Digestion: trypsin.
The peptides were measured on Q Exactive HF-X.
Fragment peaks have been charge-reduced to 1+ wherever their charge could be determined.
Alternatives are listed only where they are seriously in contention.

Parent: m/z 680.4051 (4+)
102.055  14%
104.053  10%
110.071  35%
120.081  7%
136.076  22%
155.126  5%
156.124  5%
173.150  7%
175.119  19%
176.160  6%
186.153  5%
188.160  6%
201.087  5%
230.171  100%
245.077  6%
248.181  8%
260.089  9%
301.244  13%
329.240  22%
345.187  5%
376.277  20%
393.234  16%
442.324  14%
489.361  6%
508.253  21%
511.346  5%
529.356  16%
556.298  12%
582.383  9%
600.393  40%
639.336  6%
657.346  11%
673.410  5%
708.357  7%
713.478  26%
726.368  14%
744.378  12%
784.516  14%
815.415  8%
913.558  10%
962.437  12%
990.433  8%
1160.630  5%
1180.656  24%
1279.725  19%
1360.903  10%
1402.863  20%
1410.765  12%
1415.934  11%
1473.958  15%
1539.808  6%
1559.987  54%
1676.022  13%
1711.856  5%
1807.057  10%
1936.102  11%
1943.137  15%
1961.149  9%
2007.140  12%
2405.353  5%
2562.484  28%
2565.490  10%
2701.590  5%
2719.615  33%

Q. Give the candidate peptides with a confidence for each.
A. (+229.16)-VISALAEMDSGPNK(+229.16)NK(+229.16)K(+229.16) (secure)

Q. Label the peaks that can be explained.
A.
376.277 y1
1415.934 y6
1559.987 y8
329.240 b1
442.324 b2
529.356 b3
600.393 b4
713.478 b5
784.516 b6
913.558 b7
511.346 b3-H2O
582.383 b4-H2O
301.244 a1
260.089 internal DSG
102.055 immonium E
104.053 immonium M
230.171 intact tag

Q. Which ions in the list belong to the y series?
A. y1, y6 and y8.

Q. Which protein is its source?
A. Kinesin-like protein KIF1A (KIF1A, Q12756), residues 281 to 297.